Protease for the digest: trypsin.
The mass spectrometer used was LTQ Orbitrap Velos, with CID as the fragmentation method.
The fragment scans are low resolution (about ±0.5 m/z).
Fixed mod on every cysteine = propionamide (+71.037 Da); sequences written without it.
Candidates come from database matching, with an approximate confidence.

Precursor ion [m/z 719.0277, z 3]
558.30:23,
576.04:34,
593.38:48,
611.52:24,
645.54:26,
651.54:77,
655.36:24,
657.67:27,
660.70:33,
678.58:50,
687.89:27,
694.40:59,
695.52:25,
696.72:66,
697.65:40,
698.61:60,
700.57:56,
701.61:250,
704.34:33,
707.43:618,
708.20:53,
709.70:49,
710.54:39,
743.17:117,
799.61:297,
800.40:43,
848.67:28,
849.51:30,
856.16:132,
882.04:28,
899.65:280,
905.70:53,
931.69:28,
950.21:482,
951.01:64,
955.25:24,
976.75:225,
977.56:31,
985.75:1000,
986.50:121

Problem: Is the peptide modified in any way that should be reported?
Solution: None to report.

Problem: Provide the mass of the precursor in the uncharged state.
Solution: Neutral mass: 2154.061 Da; formula: (m/z − 1.00728) × 3.

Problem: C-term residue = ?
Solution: Lysine, K.

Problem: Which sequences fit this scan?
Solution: GQATSIIEVAQARDEYFEK
Conf.: 99%

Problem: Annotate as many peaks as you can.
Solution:
b6 558.30
y9^2 593.38
y12^2 743.17
y13^2 799.61
y14^2 856.16
y15^2 or b9 899.65
y16^2 950.21
y17-H2O^2 976.75
y17^2 985.75

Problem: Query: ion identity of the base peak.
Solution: What appears at m/z 985.75 is y17^2, namely the last 17 residues (ATSIIEVAQARDEYFEK), charge 2+.

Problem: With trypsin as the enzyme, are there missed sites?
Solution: Cleavage did not occur after R13; the total is 1.